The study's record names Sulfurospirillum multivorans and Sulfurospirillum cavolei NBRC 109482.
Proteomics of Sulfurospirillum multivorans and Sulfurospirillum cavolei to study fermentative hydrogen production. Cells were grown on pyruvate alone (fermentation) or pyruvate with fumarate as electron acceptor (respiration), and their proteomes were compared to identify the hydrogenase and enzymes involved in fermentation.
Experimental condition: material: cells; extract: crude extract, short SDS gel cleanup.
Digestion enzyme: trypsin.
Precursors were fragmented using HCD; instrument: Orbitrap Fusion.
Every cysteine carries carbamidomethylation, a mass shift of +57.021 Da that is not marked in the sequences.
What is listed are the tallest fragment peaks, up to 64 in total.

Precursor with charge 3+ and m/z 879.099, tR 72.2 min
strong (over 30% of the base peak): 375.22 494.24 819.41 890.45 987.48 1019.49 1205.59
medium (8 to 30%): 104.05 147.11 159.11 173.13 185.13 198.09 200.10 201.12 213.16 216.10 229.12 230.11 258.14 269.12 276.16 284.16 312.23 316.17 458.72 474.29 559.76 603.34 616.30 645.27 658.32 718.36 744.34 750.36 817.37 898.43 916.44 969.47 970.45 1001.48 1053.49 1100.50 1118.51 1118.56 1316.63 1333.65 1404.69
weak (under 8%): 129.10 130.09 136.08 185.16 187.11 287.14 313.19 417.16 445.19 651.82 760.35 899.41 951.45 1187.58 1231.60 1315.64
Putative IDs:
* VTTQTNDGVAMLAQSVEATDEVVEK (confidence 0.99)
Modified residues: none
Elemental formula: C109H183N29O44S
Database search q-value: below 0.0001
Taxon: Sulfurospirillum multivorans
Order taken from the database: V1-T2, T3-D7
Assigned peaks:
147.11 y1
276.16 y2
375.22 y3
474.29 y4
603.34 y5
718.36 y6
819.41 y7
890.45 y8
1019.49 y9
1118.56 y10
1205.59 y11
1333.65 y12
1404.69 y13
201.12 b2
760.35 b7
817.37 b8
916.44 b9
987.48 b10
1118.51 b11
1231.60 b12
129.10 y1-H2O
130.09 y1-NH3
258.14 y2-H2O
1001.48 y9-H2O
1187.58 y11-H2O
1315.64 y12-H2O
1316.63 y12-NH3
658.32 y12-H2O++
284.16 b3-H2O
898.43 b9-H2O
899.41 b9-NH3
969.47 b10-H2O
970.45 b10-NH3
1100.50 b11-H2O
173.13 a2
159.11 int. SV-CO
185.13 int. LA
187.11 int. SV
198.09 int. TN-H2O
200.10 int. AQ
216.10 int. TN
229.12 int. VE
230.11 int. TQ
269.12 int. AQS-H2O
287.14 int. AQS
313.19 int. LAQ
316.17 int. AML
417.16 int. EATD
445.19 int. TDEV
104.05 imm M